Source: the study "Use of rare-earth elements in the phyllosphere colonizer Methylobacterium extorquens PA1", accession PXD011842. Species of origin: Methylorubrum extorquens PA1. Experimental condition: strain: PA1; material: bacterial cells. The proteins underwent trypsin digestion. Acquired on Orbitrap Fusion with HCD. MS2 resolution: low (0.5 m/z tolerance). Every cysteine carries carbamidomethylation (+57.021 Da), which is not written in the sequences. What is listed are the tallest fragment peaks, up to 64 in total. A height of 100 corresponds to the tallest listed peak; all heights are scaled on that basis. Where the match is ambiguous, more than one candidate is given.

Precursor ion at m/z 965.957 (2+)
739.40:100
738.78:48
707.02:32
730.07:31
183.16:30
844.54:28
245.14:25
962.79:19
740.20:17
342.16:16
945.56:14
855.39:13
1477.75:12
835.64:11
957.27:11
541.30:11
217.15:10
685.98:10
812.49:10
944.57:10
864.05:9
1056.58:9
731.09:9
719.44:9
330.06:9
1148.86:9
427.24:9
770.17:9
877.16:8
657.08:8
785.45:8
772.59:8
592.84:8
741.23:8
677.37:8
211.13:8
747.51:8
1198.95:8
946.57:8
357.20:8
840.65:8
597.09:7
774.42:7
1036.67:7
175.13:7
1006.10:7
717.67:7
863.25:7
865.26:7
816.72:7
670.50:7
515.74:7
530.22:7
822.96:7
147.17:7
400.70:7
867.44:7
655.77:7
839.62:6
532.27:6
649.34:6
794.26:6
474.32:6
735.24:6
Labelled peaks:
mz,ion
175.13,y1
217.15,a2
245.14,b2
342.16,b3
427.24,a4
474.32,y4
730.07,y14-H2O^2
738.78,y14^2
772.59,a7
774.42,y7-NH3
945.56,y9
946.57,y9 isotope
957.27,p-H2O^2
1056.58,y10-H2O
ID: MIPIPM(+15.99)TGEGPDMAAVER
Certainty: very likely
Also possible: nothing close
Mods: oxidation on M6 | Explained intensity: 27% | Observed mass: 1929.899 Da